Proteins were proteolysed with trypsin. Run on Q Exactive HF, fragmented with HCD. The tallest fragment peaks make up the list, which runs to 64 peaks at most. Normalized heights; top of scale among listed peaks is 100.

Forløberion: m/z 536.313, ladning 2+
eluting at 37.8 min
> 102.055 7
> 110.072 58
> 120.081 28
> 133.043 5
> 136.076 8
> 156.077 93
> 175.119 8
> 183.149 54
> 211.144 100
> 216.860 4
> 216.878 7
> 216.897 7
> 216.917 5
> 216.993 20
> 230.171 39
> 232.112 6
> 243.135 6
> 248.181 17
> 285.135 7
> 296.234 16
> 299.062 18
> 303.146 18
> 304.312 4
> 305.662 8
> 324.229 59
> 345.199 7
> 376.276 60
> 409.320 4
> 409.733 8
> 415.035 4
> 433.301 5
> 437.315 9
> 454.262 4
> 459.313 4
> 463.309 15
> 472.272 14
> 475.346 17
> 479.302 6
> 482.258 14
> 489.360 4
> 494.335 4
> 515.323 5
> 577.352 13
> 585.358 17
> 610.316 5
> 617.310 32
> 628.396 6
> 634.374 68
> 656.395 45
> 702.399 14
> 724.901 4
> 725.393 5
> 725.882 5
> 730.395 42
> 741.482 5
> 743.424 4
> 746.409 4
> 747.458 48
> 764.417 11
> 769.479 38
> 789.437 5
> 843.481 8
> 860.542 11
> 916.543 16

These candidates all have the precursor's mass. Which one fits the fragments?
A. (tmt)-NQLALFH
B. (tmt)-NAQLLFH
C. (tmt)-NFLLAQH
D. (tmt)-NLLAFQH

Select A ((tmt)-NQLALFH). Series b and y, matched ions: 7 for A, 5 for B, 2 for C and 2 for D.

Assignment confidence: strong, 95%
Assignments: 110.072 immonium H, 120.081 immonium F, 156.077 y1, 230.171 cleaved tag, 285.135 y2-H2O, 303.146 y2, 454.262 b2-H2O, 472.272 b2, 585.358 b3, 628.396 a4, 656.395 b4, 741.482 a5, 769.479 b5, 916.543 b6